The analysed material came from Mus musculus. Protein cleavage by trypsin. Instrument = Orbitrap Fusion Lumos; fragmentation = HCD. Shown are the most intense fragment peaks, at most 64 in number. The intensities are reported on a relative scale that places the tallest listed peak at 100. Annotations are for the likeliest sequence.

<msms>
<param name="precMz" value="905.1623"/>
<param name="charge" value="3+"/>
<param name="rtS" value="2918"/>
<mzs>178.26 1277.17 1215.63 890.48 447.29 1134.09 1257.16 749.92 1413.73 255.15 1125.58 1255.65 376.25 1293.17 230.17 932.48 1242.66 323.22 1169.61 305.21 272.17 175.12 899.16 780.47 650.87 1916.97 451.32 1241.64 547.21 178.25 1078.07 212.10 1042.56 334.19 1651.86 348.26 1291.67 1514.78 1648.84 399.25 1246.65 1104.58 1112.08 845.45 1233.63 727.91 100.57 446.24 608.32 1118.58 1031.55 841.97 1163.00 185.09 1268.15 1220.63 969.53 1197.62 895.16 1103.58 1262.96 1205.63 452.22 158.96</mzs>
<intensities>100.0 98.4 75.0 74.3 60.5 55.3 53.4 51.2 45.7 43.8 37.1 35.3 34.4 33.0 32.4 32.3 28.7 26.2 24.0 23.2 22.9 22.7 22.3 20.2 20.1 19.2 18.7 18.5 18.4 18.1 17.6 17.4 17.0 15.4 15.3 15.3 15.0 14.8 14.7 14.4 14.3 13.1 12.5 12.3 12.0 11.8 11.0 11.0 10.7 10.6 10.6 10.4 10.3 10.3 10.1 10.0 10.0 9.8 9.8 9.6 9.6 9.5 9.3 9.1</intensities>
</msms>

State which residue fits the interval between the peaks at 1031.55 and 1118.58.
Delta = 87.03; match: serine (S) (residue mass 87.03).

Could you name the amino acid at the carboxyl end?
R (arginine).

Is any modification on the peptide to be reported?
Yes; a TMTpro tag on the N-terminus.

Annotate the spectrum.
1215.63: y12, 447.29: b2, 1134.09: y22++, 749.92: b12++, 1413.73: y14, 255.15: y2-NH3, 1125.58: y22-NH3++, 376.25: b1, 932.48: y9, 1169.61: y23++, 305.21: whole tag, 272.17: y2, 175.12: y1, 899.16: precursor-H2O+++, 780.47: b5-NH3, 650.87: b10++, 1916.97: y19, 1078.07: b19++, 1042.56: b18++, 348.26: a1, 1514.78: y15, 399.25: b5++, 845.45: y8, 446.24: y4, 608.32: y12++, 1118.58: y11, 1031.55: y10, 841.97: b14++, 185.09: internal PS, 969.53: b17-H2O++, 1197.62: y12-H2O

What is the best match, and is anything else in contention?
(tmtpro)-AAPPRPGTFTPTPSVSSQALSSPR, near certain, 99%

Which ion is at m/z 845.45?
Peak at m/z 845.45, assigned y8: the last 8 residues (SQALSSPR), charge 1+.